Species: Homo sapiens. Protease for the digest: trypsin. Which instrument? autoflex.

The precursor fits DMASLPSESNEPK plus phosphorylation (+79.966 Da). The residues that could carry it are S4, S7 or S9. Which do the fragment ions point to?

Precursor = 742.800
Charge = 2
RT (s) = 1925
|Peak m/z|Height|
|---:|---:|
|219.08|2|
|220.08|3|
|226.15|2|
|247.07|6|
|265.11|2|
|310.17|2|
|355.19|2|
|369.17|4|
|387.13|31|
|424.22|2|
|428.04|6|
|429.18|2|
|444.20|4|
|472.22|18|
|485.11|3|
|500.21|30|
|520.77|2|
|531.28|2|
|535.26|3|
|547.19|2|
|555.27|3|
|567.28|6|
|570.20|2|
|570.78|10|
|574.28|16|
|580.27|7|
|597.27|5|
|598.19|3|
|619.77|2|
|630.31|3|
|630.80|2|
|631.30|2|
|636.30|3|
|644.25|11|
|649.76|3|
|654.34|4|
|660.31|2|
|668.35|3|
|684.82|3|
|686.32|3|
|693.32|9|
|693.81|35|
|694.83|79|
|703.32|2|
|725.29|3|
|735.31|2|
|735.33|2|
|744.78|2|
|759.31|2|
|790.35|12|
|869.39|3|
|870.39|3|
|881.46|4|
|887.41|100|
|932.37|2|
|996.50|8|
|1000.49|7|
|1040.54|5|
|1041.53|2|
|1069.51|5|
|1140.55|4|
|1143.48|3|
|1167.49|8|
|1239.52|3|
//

The answer is S4, corresponding to DMAS(+79.97)LPSESNEPK. y7 at 790.35, y8 at 887.41 and y9 at 1000.49 can be matched with the modification on S4, but not with it on S7. The fragment evidence, y5 at 574.28, y7 at 790.35 and y8 at 887.41, agrees with S4 but not with S9.

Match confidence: 99%
Ion assignments:
219.08	a2
226.15	y2-H2O
247.07	b2
355.19	y3-H2O
387.13	b4-H3PO4
444.20	y8^2+
485.11	b4
500.21	b5-H3PO4
535.26	y10-H3PO4^2+
570.20	a5
570.78	y11-H3PO4^2+
574.28	y5
597.27	b6-H3PO4
598.19	b5
619.77	y11^2+
636.30	y12-H3PO4^2+
644.25	int(PSESNE)
693.81	parent-H3PO4^2+
703.32	y6
790.35	y7
869.39	y8-H2O
870.39	y8-NH3
887.41	y8
1000.49	y9
1069.51	y10-H3PO4
1140.55	y11-H3PO4
1167.49	y10